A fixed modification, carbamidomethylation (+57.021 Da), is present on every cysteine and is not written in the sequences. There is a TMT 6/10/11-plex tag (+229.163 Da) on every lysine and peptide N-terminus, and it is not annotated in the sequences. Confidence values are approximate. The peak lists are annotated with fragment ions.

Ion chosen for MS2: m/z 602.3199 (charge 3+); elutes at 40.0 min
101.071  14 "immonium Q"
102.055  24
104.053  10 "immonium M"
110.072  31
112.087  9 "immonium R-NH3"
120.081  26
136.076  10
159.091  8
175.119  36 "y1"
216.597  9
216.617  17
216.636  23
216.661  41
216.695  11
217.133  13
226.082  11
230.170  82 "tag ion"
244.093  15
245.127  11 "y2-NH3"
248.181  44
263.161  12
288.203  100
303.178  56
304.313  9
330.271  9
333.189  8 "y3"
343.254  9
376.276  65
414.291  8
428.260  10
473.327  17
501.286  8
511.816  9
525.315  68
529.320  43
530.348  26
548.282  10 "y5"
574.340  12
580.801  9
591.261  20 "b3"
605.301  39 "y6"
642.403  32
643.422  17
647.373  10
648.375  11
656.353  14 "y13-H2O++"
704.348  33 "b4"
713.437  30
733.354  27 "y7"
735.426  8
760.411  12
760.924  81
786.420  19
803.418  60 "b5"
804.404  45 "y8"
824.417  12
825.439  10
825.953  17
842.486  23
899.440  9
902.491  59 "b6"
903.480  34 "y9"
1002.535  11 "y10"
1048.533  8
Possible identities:
* MDDIVVVAQGSQASR	high
Error: +1.5 ppm
Intensity explained: 33%
Bonds covered: 10 of 14
Source protein: BLOC-1-related complex subunit 5 (Borcs5, F7EXS9)
Protein's organism: Rattus norvegicus
Order not fixed by the main ion series: M1-D3, S11-Q12, A13-S14

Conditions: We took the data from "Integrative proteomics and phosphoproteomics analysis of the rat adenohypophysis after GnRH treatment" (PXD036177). Origin (species): Rattus norvegicus. The study asks how gonadotropin-releasing hormone (GnRH) stimulation changes protein abundance and protein phosphorylation in the rat adenohypophysis, in relation to FSH synthesis and secretion. Male rats received a GnRH analog (gonadorelin) or served as negative controls, three pooled replicates per group. Samples were TMT-labelled, combined, fractionated by high-pH HPLC and analysed for the proteome and an IMAC-enriched phosphoproteome. Proteins were cut into peptides with trypsin. Data were collected with HCD fragmentation on Q Exactive HF.